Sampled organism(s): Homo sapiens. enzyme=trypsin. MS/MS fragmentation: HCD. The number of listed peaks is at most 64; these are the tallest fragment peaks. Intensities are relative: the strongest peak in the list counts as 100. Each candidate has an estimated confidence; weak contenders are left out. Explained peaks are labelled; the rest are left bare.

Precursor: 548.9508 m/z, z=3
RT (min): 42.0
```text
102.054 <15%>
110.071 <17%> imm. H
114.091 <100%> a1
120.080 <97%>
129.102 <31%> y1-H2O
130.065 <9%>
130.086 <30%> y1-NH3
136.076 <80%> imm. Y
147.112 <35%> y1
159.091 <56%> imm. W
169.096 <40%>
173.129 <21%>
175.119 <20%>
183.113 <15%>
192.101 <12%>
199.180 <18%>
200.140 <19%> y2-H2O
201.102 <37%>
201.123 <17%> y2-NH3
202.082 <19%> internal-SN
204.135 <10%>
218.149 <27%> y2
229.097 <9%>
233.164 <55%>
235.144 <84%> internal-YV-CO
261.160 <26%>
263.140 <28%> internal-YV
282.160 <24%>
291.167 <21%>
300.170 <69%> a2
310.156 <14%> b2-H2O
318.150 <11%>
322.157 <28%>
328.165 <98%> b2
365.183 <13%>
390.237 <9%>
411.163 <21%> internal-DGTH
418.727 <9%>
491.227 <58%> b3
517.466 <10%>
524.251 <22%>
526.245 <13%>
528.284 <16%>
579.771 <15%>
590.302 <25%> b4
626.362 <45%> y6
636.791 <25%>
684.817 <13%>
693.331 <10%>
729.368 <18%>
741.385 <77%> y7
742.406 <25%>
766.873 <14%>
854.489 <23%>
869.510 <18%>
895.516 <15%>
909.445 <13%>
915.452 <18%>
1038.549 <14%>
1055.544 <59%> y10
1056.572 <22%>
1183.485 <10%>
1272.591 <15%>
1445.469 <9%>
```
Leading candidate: (ac)-VWYVSNIDGTHIAK - 99%
Elemental formula: C76H113N19O22 | Calculated monoisotopic mass: 1643.8308 Da | Error: -0.1 ppm | Intensity explained: 55% | Species: Homo sapiens | Observed mass: 1643.831 Da